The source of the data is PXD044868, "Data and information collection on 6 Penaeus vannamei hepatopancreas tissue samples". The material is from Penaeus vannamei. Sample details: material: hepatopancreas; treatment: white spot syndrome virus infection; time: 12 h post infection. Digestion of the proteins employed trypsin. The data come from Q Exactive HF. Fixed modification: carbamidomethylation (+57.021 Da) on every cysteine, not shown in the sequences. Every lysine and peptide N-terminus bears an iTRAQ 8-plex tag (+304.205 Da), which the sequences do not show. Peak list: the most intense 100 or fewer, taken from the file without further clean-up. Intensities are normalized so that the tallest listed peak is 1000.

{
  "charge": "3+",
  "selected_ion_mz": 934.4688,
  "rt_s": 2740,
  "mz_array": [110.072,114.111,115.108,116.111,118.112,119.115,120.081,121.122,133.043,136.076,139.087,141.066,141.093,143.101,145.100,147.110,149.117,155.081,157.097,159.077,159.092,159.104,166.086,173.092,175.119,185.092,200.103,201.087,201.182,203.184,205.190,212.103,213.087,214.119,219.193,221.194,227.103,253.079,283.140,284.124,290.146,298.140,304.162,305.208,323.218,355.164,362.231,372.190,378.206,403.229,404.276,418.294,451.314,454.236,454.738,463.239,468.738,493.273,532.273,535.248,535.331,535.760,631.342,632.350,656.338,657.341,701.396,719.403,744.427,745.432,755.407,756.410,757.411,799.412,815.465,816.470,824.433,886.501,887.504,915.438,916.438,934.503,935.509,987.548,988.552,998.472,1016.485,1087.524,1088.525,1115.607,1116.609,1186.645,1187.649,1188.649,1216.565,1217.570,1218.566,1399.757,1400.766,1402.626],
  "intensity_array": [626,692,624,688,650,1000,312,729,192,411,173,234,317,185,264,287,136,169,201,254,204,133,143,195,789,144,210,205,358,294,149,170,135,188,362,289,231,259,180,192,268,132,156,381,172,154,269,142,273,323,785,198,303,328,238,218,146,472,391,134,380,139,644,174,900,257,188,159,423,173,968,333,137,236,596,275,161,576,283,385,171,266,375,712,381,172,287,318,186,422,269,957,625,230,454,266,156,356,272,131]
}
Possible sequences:
  GMYVCTAENAGGVAQTAAIVEVER as its M+1 isotope (50%)
  GMYVCTAEN[+0.9840]AGGVAQTAAIVEVER (40%)
Source protein: Putative basement membrane-specific heparan sulfate proteoglycan core protein isoform X11 (C7M84_005268, A0A3R7SUV3); Position in protein: 969-992; Taxon: Penaeus vannamei; Observed mass: 2800.385 Da (M+1 peak)
Fragment matches (first sequence): 114.11 -> reporter ion, 115.11 -> reporter ion, 116.11 -> reporter ion, 118.11 -> reporter ion, 119.12 -> reporter ion, 121.12 -> reporter ion, 133.04 -> imm. C(cam), 136.08 -> imm. Y, 155.08 -> internal TA-18, 157.10 -> internal GV, 173.09 -> internal TA, 175.12 -> y1, 200.10 -> internal AQ, 201.09 -> internal AE, 214.12 -> internal GGV, 304.16 -> y2, 362.23 -> b1, 372.19 -> internal AQTA, 403.23 -> y3, 493.27 -> b2, 532.27 -> y4, 631.34 -> y5, 632.35 -> y5 13C, 656.34 -> b3, 657.34 -> b3 13C, 744.43 -> y6, 745.43 -> y6 13C, 755.41 -> b4, 756.41 -> b4 13C, 757.41 -> b4 13C2, 815.47 -> y7, 816.47 -> y7 13C, 886.50 -> y8, 887.50 -> y8 13C, 915.44 -> b5, 916.44 -> b5 13C, 987.55 -> y9, 988.55 -> y9 13C, 998.47 -> b6-18, 1016.49 -> b6, 1087.52 -> b7, 1088.53 -> b7 13C, 1115.61 -> y10, 1116.61 -> y10 13C, 1186.65 -> y11, 1187.65 -> y11 13C, 1188.65 -> y11 13C2, 1216.57 -> b8, 1217.57 -> b8 13C, 1218.57 -> b8 13C2, 1399.76 -> y14, 1400.77 -> y14 13C